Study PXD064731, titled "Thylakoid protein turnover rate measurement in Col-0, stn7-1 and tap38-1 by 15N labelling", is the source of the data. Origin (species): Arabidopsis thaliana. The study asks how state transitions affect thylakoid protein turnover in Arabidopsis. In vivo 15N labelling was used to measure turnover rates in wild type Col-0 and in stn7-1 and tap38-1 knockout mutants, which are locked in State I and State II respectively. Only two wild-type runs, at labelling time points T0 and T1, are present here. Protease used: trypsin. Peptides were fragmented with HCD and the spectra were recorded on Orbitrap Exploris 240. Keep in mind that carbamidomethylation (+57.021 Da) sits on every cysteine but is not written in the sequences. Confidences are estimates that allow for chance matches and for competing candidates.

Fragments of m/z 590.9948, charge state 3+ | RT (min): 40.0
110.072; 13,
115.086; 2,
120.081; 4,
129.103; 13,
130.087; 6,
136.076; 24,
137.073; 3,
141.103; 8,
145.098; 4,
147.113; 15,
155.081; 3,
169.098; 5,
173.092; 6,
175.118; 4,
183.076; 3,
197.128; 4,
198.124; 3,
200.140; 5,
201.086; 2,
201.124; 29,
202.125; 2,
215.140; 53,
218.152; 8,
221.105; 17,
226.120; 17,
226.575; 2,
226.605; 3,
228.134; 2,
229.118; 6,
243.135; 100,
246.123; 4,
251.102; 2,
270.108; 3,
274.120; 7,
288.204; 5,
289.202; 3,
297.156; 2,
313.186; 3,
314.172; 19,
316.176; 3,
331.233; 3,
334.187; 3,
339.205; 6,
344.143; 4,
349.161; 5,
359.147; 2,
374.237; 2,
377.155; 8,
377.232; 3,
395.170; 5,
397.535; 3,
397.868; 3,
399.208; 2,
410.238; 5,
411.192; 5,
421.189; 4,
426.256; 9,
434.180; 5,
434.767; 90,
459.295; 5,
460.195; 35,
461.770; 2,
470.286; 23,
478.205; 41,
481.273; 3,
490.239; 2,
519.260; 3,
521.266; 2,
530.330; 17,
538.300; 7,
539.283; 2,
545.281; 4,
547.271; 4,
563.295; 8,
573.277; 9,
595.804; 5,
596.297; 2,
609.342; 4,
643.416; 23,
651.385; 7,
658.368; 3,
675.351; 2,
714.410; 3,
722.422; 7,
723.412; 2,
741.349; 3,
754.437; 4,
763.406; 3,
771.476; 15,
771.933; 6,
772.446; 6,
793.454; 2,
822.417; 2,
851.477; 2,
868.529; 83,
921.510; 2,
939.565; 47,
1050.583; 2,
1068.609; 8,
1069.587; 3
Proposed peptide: DLDLDKDKNNLINLK (0.90)
Mods: none
Molecular formula: C76H131N21O27
Mass error: +5.8 ppm
Backbone bonds with an ion: 4 of 14
Observed mass: 1769.963 Da
Stretches of unproven order: D1-L2, L4-I12, N13-L14
Fragment annotation:
- y1-H2O, 129.10
- y1-NH3, 130.09
- y1, 147.11
- a2, 201.12
- a2 isotope, 202.13
- b2, 229.12
- b3, 344.14
- y3, 374.24
- y8-NH3++, 470.29
- y12++, 714.41
- y13-NH3++, 763.41
- y13++, 771.93
- y8-NH3, 939.57
Likely also present: LEAPQLAQIAK, 2+, precursor 591.35. Ions: b2 243.14, b3 314.17, y3 331.23, y5 530.33, b5 539.28